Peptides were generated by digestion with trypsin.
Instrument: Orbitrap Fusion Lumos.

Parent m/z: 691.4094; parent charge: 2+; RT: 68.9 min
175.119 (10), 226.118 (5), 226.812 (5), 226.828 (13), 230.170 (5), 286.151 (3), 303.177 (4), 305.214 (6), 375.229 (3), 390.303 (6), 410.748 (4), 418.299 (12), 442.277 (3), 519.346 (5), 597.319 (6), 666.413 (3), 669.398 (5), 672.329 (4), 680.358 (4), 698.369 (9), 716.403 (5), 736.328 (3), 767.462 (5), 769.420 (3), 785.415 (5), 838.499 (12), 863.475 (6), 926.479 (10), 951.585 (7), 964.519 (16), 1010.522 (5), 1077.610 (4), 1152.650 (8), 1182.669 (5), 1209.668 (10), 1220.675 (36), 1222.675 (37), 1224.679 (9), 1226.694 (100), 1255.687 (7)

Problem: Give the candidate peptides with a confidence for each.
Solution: {"(tmtpro)-LTFTALQQR": "high, 99%"}

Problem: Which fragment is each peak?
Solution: {"175.119": "y1", "286.151": "y2-NH3", "303.177": "y2", "305.214": "cleaved tag", "390.303": "a1", "418.299": "b1", "519.346": "b2", "666.413": "b3", "716.403": "y6", "767.462": "b4", "838.499": "b5", "863.475": "y7", "951.585": "b6", "964.519": "y8"}

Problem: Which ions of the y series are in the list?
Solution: y1, y2, y6, y7 and y8.

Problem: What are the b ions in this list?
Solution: b1, b2, b3, b4, b5 and b6.

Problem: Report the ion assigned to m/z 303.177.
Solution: Ion y2 is the peak at m/z 303.177: the last 2 residues (QR), charge 1+.